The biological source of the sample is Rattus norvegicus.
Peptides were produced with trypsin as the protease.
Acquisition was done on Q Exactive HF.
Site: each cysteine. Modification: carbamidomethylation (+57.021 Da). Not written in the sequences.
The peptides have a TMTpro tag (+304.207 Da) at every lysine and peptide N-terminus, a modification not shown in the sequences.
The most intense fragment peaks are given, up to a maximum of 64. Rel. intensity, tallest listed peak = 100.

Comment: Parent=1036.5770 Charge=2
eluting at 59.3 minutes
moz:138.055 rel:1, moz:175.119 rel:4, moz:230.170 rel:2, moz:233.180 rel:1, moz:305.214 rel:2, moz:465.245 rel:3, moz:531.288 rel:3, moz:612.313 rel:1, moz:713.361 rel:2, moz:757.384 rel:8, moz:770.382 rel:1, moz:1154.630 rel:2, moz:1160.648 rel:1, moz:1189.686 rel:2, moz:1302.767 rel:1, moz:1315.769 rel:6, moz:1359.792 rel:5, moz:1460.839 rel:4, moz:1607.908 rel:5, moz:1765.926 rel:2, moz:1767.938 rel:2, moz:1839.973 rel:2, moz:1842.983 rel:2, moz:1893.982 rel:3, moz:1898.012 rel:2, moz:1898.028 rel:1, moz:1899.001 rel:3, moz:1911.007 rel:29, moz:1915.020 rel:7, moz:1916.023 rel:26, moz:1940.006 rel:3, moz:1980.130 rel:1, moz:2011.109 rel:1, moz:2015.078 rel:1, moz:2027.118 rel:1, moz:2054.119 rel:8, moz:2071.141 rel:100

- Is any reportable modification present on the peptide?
  No modifications to list.

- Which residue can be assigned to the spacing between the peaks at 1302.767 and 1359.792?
  The separation is 57.025, consistent with glycine (G) at residue mass 57.021.

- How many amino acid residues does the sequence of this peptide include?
  Residues: 12.

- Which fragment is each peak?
  y1 +R: 175.119
y4 +QVE: 531.288
y6 +PE: 757.384
y7 +K: 1189.686
y8 +L: 1302.767
y9 +G: 1359.792
y10 +T: 1460.839
y11 +F: 1607.908
b1 +C: 465.245
b2 +F: 612.313
b3 +T: 713.361
b4 +G: 770.382
b6 +LK: 1315.769
b11: 1898.028
intact tag: 305.214

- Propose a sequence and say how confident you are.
  CFTGLKPEQVER
Posterior probability: 0.99

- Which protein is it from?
  Aspartate aminotransferase, mitochondrial (Got2, P00507), residues 382 to 393.

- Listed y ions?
  y1, y4, y6, y7, y8, y9, y10 and y11.

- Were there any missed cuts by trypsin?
  Missed cleavages: none.

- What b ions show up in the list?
  b1, b2, b3, b4, b6 and b11.